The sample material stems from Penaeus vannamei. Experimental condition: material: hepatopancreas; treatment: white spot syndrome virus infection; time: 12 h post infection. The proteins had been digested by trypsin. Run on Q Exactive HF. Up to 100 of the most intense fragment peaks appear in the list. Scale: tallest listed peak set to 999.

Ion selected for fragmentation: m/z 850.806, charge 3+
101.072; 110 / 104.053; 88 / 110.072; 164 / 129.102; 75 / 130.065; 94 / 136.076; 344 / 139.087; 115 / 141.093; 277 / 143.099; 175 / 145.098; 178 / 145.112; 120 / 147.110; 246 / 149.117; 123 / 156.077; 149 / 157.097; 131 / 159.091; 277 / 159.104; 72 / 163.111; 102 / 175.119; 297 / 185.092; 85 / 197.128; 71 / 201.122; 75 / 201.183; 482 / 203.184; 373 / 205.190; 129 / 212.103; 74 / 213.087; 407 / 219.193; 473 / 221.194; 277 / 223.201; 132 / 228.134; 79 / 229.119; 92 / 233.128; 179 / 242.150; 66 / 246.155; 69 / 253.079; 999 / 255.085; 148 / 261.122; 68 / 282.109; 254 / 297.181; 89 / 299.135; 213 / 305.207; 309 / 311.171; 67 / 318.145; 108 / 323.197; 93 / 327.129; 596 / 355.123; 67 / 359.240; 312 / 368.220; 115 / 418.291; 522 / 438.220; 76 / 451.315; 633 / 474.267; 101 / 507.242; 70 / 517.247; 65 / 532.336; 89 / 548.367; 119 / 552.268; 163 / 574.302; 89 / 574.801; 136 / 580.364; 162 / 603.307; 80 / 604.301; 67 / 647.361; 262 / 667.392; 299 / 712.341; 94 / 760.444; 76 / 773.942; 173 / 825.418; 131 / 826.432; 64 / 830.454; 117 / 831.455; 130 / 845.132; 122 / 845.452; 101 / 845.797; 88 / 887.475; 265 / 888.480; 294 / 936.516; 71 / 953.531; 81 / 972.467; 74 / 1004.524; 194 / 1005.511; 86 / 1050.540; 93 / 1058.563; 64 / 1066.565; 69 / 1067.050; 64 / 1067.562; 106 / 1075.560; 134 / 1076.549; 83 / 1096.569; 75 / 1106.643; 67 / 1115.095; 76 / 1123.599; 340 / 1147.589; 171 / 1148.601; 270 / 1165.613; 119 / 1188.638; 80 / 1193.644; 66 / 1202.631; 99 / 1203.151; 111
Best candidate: (itraq8)-LNDLEDALQQAK(itraq8)EDLAR - 0.99
Chemical formula: C95[13C]14H184N30[15N]2O37; Calculated mass: 2549.3911 Da; Bond coverage: 14 of 16; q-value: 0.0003; Precursor neutral mass: 2549.396 Da; Residues whose order the peaks leave open: A11-K12
Assigned peaks:
101.072 → immonium Q
175.119 → y1
229.119 → y4-NH3++
246.155 → y2
359.240 → y3
418.291 → b1
474.267 → y4
532.336 → b2
603.307 → y5
647.361 → b3
760.444 → b4
773.942 → y11++
831.455 → y12++
845.132 → precursor-NH3+++
887.475 → y13-NH3++
1004.524 → b6
1067.050 → y16++
1075.560 → b7
1096.569 → b14++
1106.643 → y7
1188.638 → b8